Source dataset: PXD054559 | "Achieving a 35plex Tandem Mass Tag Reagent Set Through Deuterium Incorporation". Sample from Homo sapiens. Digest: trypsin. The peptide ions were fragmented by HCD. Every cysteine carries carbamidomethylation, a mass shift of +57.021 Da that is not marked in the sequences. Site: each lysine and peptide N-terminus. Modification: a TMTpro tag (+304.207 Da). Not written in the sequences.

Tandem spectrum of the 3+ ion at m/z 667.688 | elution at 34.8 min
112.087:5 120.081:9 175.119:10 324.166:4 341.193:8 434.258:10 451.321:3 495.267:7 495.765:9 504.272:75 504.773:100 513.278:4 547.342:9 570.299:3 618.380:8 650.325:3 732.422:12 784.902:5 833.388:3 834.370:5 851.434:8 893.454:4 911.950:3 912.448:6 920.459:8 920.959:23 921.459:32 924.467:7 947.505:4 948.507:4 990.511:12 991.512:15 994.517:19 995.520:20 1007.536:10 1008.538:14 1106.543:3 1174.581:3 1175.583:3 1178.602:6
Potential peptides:
#1 ELANFDPSRPGPPSGR, probability 99%
Monoisotopic mass: 2000.0400 Da
Precursor neutral mass: 2000.042 Da
Annotation: 112.087: immonium R-NH3, 120.081: immonium F, 175.119: y1+, 341.193: int(PSR), 434.258: b1+, 495.267: y5-H2O+, 495.765: y10-NH3++, 504.272: y10++, 513.278: y5+, 547.342: b2+, 570.299: y6+, 618.380: b3+, 650.325: y7-NH3+, 732.422: b4+, 784.902: b12-NH3++, 893.454: y9-NH3+, 990.511: y10-NH3+, 994.517: b6+, 995.520: b6+ 13C, 1007.536: y10+, 1178.602: b8+